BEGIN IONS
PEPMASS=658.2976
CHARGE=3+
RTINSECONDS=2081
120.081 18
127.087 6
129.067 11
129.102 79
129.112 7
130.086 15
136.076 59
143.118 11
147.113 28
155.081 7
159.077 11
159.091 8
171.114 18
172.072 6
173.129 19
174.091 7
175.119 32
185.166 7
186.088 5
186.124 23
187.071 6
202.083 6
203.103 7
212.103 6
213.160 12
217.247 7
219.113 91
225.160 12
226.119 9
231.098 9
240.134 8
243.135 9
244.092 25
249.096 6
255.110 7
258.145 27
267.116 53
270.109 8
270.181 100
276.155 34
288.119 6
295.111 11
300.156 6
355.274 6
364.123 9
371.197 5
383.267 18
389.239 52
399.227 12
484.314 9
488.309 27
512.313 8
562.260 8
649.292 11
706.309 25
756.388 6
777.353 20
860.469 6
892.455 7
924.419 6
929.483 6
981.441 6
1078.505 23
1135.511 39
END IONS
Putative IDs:
- YMTEGAGKGPGFAGSGSQDR (99%)
Formula: C82H125N25O30S
Theoretical neutral mass: 1971.8745 Da
Explained intensity: 30%
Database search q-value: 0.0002
Protein match: 1,3-beta-glucanosyltransferase (NFIA_033470, A1CYG1)
Measured neutral mass: 1971.871 Da
Residues the ladder does not order: Y1-M2, T3-K8, G16-D19
Fragment assignments: 120.08 -> F immonium, 129.11 -> R immonium, 136.08 -> Y immonium, 175.12 -> y1, 186.09 -> int. GAG, 202.08 -> int. GSG, 212.10 -> int. GPG, 267.12 -> a2, 270.11 -> int. TEG-H2O, 288.12 -> int. TEG, 295.11 -> b2, 562.26 -> y5, 649.29 -> y6, 706.31 -> y7, 777.35 -> y8, 924.42 -> y9, 981.44 -> y10, 1078.51 -> y11, 1135.51 -> y12

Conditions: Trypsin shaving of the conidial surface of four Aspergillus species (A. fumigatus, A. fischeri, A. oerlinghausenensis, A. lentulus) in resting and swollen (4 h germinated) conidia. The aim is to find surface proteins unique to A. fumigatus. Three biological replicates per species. Sample details: material: conidial surface peptides (trypsin shaving); medium: potato dextrose agar. Digestion of the proteins employed trypsin. MS instrument: Q Exactive HF.